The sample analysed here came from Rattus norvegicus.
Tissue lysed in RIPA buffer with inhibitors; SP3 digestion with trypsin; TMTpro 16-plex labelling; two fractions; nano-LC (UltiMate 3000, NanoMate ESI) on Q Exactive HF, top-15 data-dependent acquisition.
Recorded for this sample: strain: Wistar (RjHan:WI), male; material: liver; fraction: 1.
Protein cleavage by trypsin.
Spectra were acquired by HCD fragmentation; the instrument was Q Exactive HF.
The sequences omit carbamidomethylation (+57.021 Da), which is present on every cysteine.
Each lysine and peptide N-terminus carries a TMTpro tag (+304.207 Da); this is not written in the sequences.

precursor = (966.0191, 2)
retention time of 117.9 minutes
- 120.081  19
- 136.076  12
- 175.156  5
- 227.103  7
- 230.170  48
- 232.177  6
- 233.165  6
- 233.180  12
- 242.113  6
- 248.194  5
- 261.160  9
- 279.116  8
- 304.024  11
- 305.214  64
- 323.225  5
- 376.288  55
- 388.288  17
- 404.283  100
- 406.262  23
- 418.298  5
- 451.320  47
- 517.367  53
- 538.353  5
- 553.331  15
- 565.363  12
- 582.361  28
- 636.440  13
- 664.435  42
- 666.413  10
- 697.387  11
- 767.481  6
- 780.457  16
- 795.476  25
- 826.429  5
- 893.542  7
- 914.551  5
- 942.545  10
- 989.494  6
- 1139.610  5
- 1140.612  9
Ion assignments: imm. F (120.081), imm. Y (136.076), internal-LF-CO (233.165), internal-LF (261.160), internal-FM (279.116), cleaved tag (305.214), a1 (376.288), b1 (404.283), y1 (451.320), b2 (517.367), y2 (582.361), a3 (636.440), b3 (664.435), y3 (697.387), a4 (767.481), b4 (795.476), y4 (826.429), a5 (914.551), b5 (942.545), y5 (989.494)
Assignment: VLFMFYEDMK 0.99
Theoretical neutral mass: 1930.0230 Da
Mass error: +0.4 ppm
Bonds covered: 9 of 9
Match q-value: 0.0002
Order taken from the database: none
Likely co-fragmented peptide: TFLNLMDLLNK [z=2] - b2 (553.331), y2 (565.363), b3 (666.413), b4 (780.457), b5 (893.542), b7 (1139.610)